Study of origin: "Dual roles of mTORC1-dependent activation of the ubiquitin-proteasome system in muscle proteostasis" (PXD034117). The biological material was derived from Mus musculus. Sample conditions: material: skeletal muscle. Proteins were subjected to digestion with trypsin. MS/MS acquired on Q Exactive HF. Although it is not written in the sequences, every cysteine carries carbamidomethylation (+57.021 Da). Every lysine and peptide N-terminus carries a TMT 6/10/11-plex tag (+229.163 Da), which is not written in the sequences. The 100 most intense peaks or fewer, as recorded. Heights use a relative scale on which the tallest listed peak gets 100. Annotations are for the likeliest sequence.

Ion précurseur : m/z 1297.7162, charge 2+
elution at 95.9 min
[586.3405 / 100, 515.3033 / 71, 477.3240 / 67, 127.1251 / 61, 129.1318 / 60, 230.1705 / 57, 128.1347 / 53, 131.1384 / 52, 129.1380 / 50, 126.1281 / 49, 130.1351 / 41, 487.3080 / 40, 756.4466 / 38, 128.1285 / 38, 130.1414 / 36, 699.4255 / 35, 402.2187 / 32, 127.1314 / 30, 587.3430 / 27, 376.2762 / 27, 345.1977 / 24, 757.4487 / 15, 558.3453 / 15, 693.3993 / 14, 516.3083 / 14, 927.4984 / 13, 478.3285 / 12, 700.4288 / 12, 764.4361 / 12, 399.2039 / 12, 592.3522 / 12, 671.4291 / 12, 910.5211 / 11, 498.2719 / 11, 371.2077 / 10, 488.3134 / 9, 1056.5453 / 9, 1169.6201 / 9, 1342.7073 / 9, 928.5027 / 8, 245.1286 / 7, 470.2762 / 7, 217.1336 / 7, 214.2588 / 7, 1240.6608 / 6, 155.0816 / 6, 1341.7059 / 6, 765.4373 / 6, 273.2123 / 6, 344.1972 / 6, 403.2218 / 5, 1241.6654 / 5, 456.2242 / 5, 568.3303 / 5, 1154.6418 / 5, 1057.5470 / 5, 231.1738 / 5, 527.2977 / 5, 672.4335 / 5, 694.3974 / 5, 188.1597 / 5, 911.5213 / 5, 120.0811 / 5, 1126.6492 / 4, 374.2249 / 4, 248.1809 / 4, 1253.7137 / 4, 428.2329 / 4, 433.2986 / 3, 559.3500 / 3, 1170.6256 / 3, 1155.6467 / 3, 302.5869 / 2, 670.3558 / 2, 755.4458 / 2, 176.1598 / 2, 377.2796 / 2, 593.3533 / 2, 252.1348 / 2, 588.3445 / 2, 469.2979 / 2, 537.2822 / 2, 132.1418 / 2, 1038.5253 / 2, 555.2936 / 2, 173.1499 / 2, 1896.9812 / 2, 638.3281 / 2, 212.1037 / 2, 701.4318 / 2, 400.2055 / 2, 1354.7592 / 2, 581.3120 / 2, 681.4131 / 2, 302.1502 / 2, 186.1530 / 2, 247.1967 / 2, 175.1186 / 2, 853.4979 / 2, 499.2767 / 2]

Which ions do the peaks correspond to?
b4 = 586.3405, b3 = 515.3033, y2 = 477.3240, reporter = 127.1251, reporter = 129.1318, tag ion = 230.1705, reporter = 128.1347, reporter = 131.1384, reporter = 129.1380, reporter = 126.1281, reporter = 130.1351, a3 = 487.3080, b6 = 756.4466, reporter = 128.1285, reporter = 130.1414, b5 = 699.4255, b2 = 402.2187, reporter = 127.1314, b4 13C = 587.3430, y1 = 376.2762, b1 = 345.1977, b6 13C = 757.4487, a4 = 558.3453, y4 = 693.3993, b3 13C = 516.3083, y6 = 927.4984, y2 13C = 478.3285, b5 13C = 700.4288, y5 = 764.4361, int. PGPF = 399.2039, y3 = 592.3522, a5 = 671.4291, b8 = 910.5211, int. PGPFV = 498.2719, a3 13C = 488.3134, y7 = 1056.5453, y8 = 1169.6201, y10 13C = 1342.7073, y6 13C = 928.5027, int. PF = 245.1286, int. PF-28 = 217.1336, y9 = 1240.6608, int. GP = 155.0816, y10 = 1341.7059, y5 13C = 765.4373, int. PFV = 344.1972, b2 13C = 403.2218, y9 13C = 1241.6654, b4-18 = 568.3303, b10 = 1154.6418, y7 13C = 1057.5470, tag ion 13C = 231.1738, a5 13C = 672.4335, y4 13C = 694.3974, b8 13C = 911.5213, Imm-F = 120.0811, a10 = 1126.6492, a2 = 374.2249, b11 = 1253.7137, a4 13C = 559.3500, y8 13C = 1170.6256, b10 13C = 1155.6467, y1 13C = 377.2796, y3 13C = 593.3533, int. PGP = 252.1348, b4 13C2 = 588.3445, reporter 13C = 132.1418, y7-18 = 1038.5253, int. GPG = 212.1037, b5 13C2 = 701.4318, int. PGPF 13C = 400.2055, b12 = 1354.7592, b5-18 = 681.4131, int. GPF = 302.1502, b7 = 853.4979, int. PGPFV 13C = 499.2767

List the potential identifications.
DGLALGPGPFVTALEYATDTK
ID confidence: 0.99

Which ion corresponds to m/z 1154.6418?
The peak at m/z 1154.6418 comes from b10, that is, the first 10 residues (DGLALGPGPF), charge 1+.